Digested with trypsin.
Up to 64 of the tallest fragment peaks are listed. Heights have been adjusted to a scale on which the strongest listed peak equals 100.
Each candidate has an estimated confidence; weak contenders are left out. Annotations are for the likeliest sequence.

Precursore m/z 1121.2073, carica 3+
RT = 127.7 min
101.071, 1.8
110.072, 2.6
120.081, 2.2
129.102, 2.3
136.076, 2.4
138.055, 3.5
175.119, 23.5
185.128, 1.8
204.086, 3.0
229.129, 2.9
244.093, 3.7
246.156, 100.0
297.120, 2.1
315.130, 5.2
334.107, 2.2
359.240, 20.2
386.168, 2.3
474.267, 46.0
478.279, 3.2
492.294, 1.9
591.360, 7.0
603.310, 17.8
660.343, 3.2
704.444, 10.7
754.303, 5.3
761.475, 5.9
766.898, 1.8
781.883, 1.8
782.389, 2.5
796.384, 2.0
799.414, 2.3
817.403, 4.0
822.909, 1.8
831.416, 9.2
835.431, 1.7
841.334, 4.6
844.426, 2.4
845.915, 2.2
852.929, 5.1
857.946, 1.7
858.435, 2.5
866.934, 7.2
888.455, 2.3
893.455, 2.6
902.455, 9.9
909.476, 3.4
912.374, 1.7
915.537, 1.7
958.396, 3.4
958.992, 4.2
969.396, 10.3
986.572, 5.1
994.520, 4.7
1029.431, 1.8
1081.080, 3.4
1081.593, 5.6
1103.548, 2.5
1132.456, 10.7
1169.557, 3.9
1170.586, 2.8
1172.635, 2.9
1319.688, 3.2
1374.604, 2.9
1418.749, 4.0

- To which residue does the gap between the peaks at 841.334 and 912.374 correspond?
  Gap: 71.040 | Match: alanine (A) | Residue mass: 71.037

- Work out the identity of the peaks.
  110.07 imm(H), 136.08 imm(Y), 175.12 y1, 185.13 internal-AL, 229.13 y2-NH3, 244.09 internal-NE, 246.16 y2, 297.12 internal-NEA-H2O, 315.13 internal-NEA, 334.11 internal-GEM(ox), 359.24 y3, 386.17 internal-NEAA, 474.27 y4, 478.28 b5, 591.36 b6, 603.31 y5, 660.34 b14++, 704.44 b7, 754.30 y6, 761.48 b8, 766.90 b16++, 822.91 b17-NH3++, 831.42 b17++, 841.33 y7, 858.44 b18-NH3++, 866.93 b18++, 893.46 b19-H2O++, 902.46 b19++, 912.37 y8, 915.54 b10, 958.99 b20++, 969.40 y9, 986.57 b11, 994.52 b21++, 1132.46 y10, 1172.64 b13, 1319.69 b14, 1418.75 b15

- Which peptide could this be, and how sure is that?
  VLGAHILGPGAGEM(ox)VNEAALALEYGASC(triox)EDIAR
Confidence: 0.90